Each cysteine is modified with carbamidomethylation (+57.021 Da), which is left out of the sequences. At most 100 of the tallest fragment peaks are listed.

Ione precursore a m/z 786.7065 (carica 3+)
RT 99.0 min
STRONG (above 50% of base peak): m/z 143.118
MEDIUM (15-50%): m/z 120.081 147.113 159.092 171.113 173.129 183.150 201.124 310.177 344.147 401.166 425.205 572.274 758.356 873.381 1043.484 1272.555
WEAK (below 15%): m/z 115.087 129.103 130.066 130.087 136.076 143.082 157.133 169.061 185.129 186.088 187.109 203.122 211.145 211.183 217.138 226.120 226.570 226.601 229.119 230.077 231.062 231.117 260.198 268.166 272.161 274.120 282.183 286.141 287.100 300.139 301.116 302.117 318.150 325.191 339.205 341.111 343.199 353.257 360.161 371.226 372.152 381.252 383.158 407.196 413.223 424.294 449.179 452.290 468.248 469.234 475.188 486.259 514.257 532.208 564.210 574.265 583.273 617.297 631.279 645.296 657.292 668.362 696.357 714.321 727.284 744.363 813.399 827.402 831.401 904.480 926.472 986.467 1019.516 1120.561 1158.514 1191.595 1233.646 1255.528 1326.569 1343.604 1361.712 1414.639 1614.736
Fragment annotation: 147.113 = y1+, 310.177 = y2+, 425.205 = y3+, 572.274 = y4+, 758.356 = y5+, 873.381 = y6+, 986.467 = y7+, 1043.484 = y8+, 1158.514 = y9+, 1272.555 = y10+, 1343.604 = y11+, 1414.639 = y12+, 1614.736 = y14+, 171.113 = b2+, 286.141 = b3+, 401.166 = b4+, 514.257 = b5+, 645.296 = b6+, 744.363 = b7+, 831.401 = b8+, 129.103 = y1-H2O+, 130.087 = y1-NH3+, 407.196 = y3-H2O+, 1255.528 = y10-NH3+, 1326.569 = y11-NH3+, 383.158 = b4-H2O+, 926.472 = b9-H2O+, 143.118 = a2+, 486.259 = a5+, 617.297 = a6+, 115.087 = AA-CO internal, 143.082 = AA internal, 157.133 = LA-CO internal, 173.129 = SL-CO internal, 185.129 = LA internal, 186.088 = AN internal, 187.109 = VS internal, 201.124 = SL internal, 203.122 = MV-CO internal, 229.119 = ID internal, 230.077 = ND internal, 231.062 = DD internal, 231.117 = MV internal, 272.161 = SLA internal, 274.120 = DW-CO internal, 287.100 = NDG internal, 300.139 = MVS-H2O internal, 301.116 = AND internal, 302.117 = DW internal, 318.150 = MVS internal, 343.199 = SLAA internal, 344.147 = IDD internal, 360.161 = DIM internal, 372.152 = AAND internal, 475.188 = DDIM internal, 564.210 = DWFD internal, 120.081 = imm. F, 136.076 = imm. Y, 159.092 = imm. W
Shortlist: {"GIDDIMVSLAANDGIDWFDYK": "99%"}
Elemental formula: C106H156N24O35S | Theoretical neutral mass: 2357.0886 Da | Mass error: +3.9 ppm | Intensity explained: 77% | Bonds covered: 19 of 20 | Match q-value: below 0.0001 | Measured neutral mass: 2357.098 Da

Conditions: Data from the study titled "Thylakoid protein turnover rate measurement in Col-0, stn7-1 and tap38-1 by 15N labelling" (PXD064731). The sample under study is from Arabidopsis thaliana. The sample: strain: Col-0; genotype: wild type; treatment: 15N metabolic labelling. Digestion protease: trypsin. Note that the data were acquired on Orbitrap Exploris 240 with HCD fragmentation.